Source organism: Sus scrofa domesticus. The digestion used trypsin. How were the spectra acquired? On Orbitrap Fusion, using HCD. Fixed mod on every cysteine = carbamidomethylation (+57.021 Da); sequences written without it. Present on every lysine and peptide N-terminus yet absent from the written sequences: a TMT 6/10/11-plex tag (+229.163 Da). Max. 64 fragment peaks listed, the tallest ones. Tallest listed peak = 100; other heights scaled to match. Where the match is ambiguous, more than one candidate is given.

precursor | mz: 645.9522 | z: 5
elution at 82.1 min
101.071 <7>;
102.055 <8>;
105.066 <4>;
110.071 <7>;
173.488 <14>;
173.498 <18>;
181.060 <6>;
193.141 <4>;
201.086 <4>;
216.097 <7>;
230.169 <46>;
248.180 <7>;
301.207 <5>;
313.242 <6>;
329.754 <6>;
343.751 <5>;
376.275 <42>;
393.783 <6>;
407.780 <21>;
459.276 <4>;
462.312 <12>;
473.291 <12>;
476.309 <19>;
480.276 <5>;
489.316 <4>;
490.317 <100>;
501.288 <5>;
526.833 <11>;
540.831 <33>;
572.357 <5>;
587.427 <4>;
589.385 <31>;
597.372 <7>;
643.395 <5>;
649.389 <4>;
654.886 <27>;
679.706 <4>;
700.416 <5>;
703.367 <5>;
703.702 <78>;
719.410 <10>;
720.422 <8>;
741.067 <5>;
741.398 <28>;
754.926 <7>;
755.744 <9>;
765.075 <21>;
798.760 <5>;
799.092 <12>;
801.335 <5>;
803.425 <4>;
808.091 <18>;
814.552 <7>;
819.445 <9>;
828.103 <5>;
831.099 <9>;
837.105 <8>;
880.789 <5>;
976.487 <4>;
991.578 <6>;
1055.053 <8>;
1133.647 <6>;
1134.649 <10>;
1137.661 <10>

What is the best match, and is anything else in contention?
KVQHELDEAEERADIAESQVNK 99%

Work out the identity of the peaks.
376.275: y1; 490.317: y2; 589.385: y3; 587.427: b1; 343.751: b2^2+; 814.552: b3; 407.780: b3^2+; 476.309: b4^2+; 540.831: b5^2+; 597.372: b6^2+; 654.886: b7^2+; 719.410: b8^2+; 754.926: b9^2+; 819.445: b10^2+; 1055.053: b14^2+; 703.702: b14^3+; 741.398: b15^3+; 765.075: b16^3+; 808.091: b17^3+; 837.105: b18^3+; 473.291: y2-17; 572.357: y3-17; 700.416: y4-17; 201.086: int EA; 216.097: int SQ; 101.071: imm Q; 102.055: imm E; 110.071: imm H; 230.169: whole tag
Probable co-eluting peptide: ASALACLK (2+), giving 459.276: b3; 643.395: b5; 649.389: y3; 720.422: y4; 803.425: b6; 991.578: y7